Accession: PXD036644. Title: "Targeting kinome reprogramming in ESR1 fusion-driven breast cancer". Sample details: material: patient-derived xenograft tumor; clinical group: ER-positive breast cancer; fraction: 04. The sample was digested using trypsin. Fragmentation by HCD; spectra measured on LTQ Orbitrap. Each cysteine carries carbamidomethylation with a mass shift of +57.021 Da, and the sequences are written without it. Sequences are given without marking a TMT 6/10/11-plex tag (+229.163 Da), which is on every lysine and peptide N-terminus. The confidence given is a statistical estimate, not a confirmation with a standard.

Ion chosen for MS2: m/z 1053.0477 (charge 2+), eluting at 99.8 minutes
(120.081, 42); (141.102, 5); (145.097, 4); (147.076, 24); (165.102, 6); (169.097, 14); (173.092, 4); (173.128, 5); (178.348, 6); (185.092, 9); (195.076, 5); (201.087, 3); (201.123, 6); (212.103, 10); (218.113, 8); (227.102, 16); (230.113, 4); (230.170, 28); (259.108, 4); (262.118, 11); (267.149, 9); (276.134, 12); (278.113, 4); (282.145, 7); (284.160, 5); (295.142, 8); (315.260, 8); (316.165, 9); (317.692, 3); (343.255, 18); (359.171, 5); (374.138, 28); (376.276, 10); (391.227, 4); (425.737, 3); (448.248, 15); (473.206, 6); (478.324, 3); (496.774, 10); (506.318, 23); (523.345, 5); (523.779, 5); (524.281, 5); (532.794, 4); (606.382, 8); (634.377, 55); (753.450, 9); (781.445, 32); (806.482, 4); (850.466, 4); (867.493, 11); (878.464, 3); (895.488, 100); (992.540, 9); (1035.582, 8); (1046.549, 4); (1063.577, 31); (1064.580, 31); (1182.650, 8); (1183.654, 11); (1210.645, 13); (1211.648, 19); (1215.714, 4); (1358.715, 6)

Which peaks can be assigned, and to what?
{"120.081": "Imm-F", "141.102": "internal PA-CO", "145.097": "internal TA-CO", "147.076": "y1", "169.097": "internal PA", "173.092": "internal TA", "173.128": "internal TV-CO", "201.087": "y2-NH3", "201.123": "internal TV", "212.103": "internal NP", "218.113": "y2", "230.113": "internal QT", "230.170": "tag ion", "262.118": "internal FN", "267.149": "internal FF-CO", "276.134": "internal QF", "295.142": "internal FF", "315.260": "a1", "316.165": "internal PAF", "343.255": "b1", "359.171": "internal FNP", "478.324": "a2", "506.318": "b2", "606.382": "a3", "634.377": "b3", "753.450": "a4", "781.445": "b4", "867.493": "a5", "878.464": "b5-NH3", "895.488": "b5", "992.540": "b6", "1035.582": "a7", "1046.549": "b7-NH3", "1063.577": "b7", "1064.580": "b7 isotope", "1182.650": "a8", "1183.654": "a8 isotope", "1210.645": "b8", "1211.648": "b8 isotope"}

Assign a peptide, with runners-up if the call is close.
1. LYQFNPAFFQTTVTAQ (99%)

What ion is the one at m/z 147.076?
m/z: 147.076 | Ion: y1 | Description: the last residue (Q), charge 1+